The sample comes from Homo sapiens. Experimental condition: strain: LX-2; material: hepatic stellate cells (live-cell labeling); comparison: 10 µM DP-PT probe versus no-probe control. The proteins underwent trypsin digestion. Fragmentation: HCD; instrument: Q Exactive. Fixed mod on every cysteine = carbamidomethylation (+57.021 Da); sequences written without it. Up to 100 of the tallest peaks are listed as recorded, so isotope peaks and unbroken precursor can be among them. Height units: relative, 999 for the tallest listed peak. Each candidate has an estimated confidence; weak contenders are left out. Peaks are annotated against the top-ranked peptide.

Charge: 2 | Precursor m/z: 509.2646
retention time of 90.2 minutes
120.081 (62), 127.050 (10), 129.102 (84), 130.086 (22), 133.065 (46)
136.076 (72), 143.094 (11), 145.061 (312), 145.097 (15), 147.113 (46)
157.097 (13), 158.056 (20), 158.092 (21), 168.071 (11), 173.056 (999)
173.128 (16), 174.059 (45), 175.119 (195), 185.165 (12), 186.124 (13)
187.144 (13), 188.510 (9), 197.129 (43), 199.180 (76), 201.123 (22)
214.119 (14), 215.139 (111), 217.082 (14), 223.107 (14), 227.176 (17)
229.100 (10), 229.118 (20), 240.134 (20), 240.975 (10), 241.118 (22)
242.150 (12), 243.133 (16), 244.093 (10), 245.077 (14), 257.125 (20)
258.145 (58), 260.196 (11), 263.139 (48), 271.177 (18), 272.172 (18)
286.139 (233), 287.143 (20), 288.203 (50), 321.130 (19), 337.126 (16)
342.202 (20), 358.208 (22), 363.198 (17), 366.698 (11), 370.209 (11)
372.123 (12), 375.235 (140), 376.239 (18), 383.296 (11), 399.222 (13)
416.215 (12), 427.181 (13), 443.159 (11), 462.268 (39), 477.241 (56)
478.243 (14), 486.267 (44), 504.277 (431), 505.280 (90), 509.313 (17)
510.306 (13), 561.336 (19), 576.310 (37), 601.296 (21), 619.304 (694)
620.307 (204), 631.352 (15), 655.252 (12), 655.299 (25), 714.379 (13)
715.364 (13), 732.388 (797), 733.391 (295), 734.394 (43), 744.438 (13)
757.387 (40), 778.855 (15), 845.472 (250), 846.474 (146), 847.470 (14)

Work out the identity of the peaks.
y1+ +R 175.119, y2+ +L 288.203, y3+ +S 375.235, y4+ +E 504.277, y5+ +D 619.304, y6+ +L 732.388, y6++ 366.698, y7+ +I 845.472, b1+ +[Carbamyl]-E 173.056, b2+ +I 286.139, b3+ +L 399.222, y1-NH3+ 158.092, y2-NH3+ 271.177, y3-NH3+ 358.208, y4-H2O+ 486.267, y5-H2O+ 601.296, y6-H2O+ 714.379, y6-NH3+ 715.364, a1+ 145.061, a2+ 258.145, internal-SL-CO 173.128, internal-IL-CO 199.180, internal-SL 201.123, internal-ES 217.082, internal-IL 227.176, internal-LD 229.118, internal-DE 245.077, internal-ILD 342.202, b1+ iso1 174.059, b2+ iso1 287.143, y3+ iso1 376.239, y4+ iso1 505.280, y5+ iso1 620.307, y6+ iso1 733.391, y6+ iso2 734.394, y7+ iso1 846.474

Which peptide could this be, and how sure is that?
{"[Carbamyl]-EILDESLR": 0.90}

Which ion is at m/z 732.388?
The annotation at m/z 732.388 is y6+, which stands for the last 6 residues (LDESLR), charge 1+.

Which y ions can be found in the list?
y1, y2, y3, y4, y5, y6 and y7.

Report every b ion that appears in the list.
b1, b2 and b3.